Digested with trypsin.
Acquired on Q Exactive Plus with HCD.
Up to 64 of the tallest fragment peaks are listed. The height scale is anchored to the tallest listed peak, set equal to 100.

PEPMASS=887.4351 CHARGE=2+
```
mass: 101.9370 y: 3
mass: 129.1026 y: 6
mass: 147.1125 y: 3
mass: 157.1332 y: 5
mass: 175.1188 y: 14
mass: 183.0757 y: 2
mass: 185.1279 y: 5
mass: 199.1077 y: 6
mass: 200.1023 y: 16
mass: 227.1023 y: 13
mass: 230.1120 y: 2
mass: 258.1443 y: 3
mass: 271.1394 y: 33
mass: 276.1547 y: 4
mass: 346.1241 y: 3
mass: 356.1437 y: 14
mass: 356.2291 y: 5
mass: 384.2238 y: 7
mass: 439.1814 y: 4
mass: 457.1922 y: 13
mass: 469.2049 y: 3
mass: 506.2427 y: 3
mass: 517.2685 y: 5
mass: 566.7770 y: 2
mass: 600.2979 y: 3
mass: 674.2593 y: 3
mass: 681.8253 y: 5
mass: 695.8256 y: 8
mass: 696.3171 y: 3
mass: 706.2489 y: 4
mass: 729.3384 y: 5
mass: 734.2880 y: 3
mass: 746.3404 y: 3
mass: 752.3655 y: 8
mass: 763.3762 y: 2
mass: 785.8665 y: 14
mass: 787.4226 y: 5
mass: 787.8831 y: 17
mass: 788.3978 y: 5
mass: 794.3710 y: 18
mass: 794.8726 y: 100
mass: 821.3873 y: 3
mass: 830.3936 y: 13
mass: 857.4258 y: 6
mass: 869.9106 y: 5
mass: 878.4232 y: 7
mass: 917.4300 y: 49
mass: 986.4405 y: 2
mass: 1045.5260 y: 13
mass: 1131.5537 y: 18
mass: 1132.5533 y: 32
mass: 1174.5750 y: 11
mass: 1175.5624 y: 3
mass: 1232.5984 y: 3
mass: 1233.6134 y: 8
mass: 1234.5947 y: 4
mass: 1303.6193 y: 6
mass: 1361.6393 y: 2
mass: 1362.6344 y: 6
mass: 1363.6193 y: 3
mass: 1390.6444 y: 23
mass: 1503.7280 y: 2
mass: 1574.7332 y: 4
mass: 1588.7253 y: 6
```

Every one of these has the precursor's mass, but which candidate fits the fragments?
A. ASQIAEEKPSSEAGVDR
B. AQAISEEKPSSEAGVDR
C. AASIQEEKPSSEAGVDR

AQAISEEKPSSEAGVDR, listed as B. The b and y ions that match come to 9 for A, 16 for B and 10 for C.

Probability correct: 0.99
Labelled peaks: 175.12 (y1) | 183.08 (b2-NH3) | 200.10 (b2) | 271.14 (b3) | 346.12 (int. SEE) | 356.23 (a4) | 384.22 (b4) | 517.27 (y5) | 600.30 (b6) | 695.83 (y13 2+) | 729.34 (b7) | 752.37 (y14 2+) | 787.88 (y15 2+) | 878.42 (prec-H2O 2+) | 917.43 (y9) | 1045.53 (y10) | 1174.58 (y11) | 1303.62 (y12) | 1390.64 (y13) | 1503.73 (y14)